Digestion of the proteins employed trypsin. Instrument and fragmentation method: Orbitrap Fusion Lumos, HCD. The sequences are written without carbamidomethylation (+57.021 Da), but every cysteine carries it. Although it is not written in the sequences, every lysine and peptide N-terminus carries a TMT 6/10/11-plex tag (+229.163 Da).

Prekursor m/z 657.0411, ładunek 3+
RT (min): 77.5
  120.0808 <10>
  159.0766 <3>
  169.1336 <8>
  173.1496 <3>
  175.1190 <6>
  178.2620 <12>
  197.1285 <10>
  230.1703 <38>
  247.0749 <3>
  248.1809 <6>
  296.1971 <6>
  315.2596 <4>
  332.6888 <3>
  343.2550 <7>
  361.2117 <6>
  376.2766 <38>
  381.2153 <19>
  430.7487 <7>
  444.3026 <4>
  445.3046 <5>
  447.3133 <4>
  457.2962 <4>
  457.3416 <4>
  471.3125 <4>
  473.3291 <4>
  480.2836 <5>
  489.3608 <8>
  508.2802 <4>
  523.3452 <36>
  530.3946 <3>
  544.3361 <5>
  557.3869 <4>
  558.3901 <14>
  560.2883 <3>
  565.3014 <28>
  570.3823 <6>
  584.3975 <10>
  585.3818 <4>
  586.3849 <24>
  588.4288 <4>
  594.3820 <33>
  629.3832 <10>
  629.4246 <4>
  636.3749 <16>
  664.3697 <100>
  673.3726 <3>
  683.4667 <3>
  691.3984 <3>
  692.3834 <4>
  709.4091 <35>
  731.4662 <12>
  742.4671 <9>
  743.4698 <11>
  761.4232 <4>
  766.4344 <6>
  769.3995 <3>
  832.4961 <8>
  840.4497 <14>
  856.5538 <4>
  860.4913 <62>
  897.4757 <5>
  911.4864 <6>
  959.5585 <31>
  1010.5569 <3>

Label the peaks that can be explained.
ion	m/z
immonium F	120.0808
internal VP-CO	169.1336
internal VP	197.1285
intact tag	230.1703
internal MN[Deamidated]	247.0749
internal VPV	296.1971
b1	361.2117
y1	376.2766
a2	480.2836
b2	508.2802
y2	523.3452
b3	565.3014
y3	594.3820
a4	636.3749
b4	664.3697
y4-H2O	691.3984
y4-NH3	692.3834
y4	709.4091
b5	761.4232
a6	832.4961
y5	840.4497
b6	860.4913
y6	911.4864
b7	959.5585
y7	1010.5569

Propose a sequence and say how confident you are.
MFGVPVVVAMN[Deamidated]AFK
Estimated confidence: confident, 99%